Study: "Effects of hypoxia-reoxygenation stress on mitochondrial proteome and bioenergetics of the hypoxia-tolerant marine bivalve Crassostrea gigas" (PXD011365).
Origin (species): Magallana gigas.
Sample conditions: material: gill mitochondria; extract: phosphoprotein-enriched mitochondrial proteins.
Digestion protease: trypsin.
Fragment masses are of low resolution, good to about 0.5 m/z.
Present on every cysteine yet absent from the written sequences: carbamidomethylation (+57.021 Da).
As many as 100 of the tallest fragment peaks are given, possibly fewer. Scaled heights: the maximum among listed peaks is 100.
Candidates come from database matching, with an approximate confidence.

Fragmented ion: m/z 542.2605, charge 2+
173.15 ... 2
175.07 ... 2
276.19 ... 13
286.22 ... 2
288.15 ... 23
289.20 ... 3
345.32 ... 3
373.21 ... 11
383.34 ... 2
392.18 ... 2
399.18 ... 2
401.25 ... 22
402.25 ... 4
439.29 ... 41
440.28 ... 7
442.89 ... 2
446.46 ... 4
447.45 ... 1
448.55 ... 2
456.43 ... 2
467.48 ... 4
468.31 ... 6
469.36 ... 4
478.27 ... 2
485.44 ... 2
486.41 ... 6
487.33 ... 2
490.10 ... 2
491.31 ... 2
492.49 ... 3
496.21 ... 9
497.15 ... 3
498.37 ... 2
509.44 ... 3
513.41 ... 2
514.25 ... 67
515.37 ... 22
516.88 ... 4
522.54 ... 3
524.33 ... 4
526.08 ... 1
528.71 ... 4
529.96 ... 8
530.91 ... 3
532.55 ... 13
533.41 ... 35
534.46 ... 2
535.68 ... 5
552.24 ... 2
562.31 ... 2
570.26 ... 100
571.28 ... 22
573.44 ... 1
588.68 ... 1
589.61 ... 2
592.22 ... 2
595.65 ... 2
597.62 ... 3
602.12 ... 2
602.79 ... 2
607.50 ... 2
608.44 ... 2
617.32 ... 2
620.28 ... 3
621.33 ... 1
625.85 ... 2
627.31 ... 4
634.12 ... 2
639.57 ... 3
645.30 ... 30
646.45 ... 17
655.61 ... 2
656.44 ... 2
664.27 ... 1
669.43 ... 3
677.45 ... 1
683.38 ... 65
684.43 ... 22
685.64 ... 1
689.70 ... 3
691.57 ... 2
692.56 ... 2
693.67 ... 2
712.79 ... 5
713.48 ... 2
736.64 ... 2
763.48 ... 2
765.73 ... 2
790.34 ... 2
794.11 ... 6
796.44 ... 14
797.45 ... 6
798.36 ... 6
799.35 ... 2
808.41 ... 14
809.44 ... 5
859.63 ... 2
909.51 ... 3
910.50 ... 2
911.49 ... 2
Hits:
- DGDLLMYTR - 0.99
Molecular formula: C46H74N12O16S
Monoisotopic mass: 1082.5066 Da
Explained intensity: 74%
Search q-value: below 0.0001
Precursor neutral mass: 1082.506 Da
Peak assignments:
175.07,y1
276.19,y2
288.15,b3
373.21,a4
401.25,b4
402.25,b4 13C
439.29,y3
440.28,y3 13C
496.21,b5-H2O
497.15,b5-H2O 13C
514.25,b5
515.37,b5 13C
533.41,precursor-H2O^2+
570.26,y4
571.28,y4 13C
627.31,b6-H2O
645.30,b6
646.45,b6 13C
683.38,y5
684.43,y5 13C
790.34,b7-H2O
796.44,y6
797.45,y6 13C
808.41,b7
809.44,b7 13C
909.51,b8
910.50,b8 13C